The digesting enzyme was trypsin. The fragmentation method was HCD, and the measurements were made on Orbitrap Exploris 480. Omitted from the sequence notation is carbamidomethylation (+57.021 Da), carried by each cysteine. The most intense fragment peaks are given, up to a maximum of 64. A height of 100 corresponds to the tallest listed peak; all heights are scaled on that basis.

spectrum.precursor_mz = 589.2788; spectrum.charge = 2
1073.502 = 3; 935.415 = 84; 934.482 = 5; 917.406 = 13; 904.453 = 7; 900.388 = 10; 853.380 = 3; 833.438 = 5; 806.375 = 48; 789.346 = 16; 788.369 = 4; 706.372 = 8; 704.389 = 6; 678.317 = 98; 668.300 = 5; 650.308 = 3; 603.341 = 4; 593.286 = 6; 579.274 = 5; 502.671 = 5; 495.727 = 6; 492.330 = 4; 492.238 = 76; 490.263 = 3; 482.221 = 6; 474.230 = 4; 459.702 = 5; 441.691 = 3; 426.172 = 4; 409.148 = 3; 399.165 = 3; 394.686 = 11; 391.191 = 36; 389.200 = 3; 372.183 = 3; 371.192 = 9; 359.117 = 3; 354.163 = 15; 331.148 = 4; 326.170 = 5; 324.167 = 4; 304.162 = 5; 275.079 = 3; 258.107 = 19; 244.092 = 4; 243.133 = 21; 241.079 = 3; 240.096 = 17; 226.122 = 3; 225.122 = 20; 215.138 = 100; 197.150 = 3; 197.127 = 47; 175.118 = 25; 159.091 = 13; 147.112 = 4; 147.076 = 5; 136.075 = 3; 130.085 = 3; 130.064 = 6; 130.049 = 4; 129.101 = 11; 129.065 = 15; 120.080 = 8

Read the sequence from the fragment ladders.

The precursor is at m/z 589.2788, its charge is 2+, and its neutral mass is 1176.543 Da.

y series, C-terminal end first, starting from the mass of water plus a proton (19.018):
y1 175.118: +156.100 = R
y2 304.162: +129.044 = E
y3 391.191: +87.029 = S
y4 492.238: +101.047 = T
y5 678.317: +186.079 = W
y6 806.375: +128.058 = Q
y7 935.415: +129.040 = E
Step from the final y ion to the whole peptide (MH+): 242.14 = possibly E + L/I, or K + N

From these steps alone: <gap 242.14>EQWTSER.

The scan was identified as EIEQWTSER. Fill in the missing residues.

- EI: calculated 242.127, observed 242.14
Its calculated mass is 1176.541 Da, and the precursor gives 1176.543.

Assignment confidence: 99%
Peak identities: 159.091: Imm-W | 175.118: y1 | 215.138: a2 | 225.122: b2-H2O | 240.096: internal EQ-H2O | 243.133: b2 | 258.107: internal EQ | 304.162: y2 | 331.148: y5-NH3++ | 354.163: b3-H2O | 371.192: internal IEQ | 391.191: y3 | 394.686: y6-H2O++ | 459.702: y7-NH3++ | 474.230: y4-H2O | 482.221: b4-H2O | 492.238: y4 | 668.300: b5-H2O | 678.317: y5 | 788.369: y6-H2O | 789.346: y6-NH3 | 806.375: y6 | 917.406: y7-H2O | 935.415: y7